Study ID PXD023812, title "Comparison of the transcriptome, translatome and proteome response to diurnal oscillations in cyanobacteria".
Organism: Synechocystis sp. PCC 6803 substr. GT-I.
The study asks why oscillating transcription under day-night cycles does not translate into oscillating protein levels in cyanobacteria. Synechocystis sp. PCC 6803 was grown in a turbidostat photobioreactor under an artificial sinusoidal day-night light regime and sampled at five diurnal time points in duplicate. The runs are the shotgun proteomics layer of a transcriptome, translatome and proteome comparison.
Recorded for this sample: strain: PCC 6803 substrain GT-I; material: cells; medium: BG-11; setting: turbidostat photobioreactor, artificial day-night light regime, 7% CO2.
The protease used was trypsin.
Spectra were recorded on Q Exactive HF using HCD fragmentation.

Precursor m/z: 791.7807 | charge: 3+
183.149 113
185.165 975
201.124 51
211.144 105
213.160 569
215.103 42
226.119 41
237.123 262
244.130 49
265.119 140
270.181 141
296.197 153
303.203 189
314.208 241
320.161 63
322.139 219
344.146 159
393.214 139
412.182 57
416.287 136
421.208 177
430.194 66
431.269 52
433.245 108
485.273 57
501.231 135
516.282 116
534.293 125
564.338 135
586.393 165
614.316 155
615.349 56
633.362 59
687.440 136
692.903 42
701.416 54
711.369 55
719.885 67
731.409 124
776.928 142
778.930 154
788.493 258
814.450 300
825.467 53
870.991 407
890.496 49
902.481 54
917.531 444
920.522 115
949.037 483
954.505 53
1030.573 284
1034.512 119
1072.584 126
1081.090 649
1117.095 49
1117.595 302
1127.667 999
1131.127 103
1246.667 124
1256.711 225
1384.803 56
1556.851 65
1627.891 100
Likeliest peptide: LVTYGVLAGN[+0.9840]KEPIETTGLIGVK
Confidence: probable, 95%
Also possible: nothing close
Chemical formula: C108H181N25O34; Share of listed intensity explained: 82%; Backbone bonds with an ion: 16 of 22; Protein: Allophycocyanin subunit alpha-B (apcD, P72870); Residues: 91-113; Neutral mass: 2372.320 Da; Residues the ladder does not order: L1-V2, G9-N10, P13-I14, G18-L19, G21-K23
Marked peaks:
mz,ion
183.149,int. PI-CO
185.165,a2+
201.124,int. VT
211.144,int. PI
213.160,b2+
237.123,int. TY-CO
244.130,int. N[+0.9840]K
265.119,int. TY
270.181,int. GVL
296.197,b3-H2O+
303.203,y3+
314.208,b3+
320.161,int. YGV
322.139,int. TYG
416.287,y4+
421.208,int. VTYG
430.194,int. GN[+0.9840]KE
433.245,int. YGVL
516.282,b5-H2O+
534.293,b5+
564.338,y11++
586.393,y6+
615.349,b6-H2O+
633.362,b6+
687.440,y7+
692.903,y13++
778.930,y15++
788.493,y8+
814.450,y16++
870.991,y17++
917.531,y9+
920.522,y18++
949.037,y19++
1030.573,y20++
1072.584,y21-NH3++
1081.090,y21++
1127.667,y11+
1246.667,b12+
1256.711,y12+
1384.803,y13+
1556.851,y15+
1627.891,y16+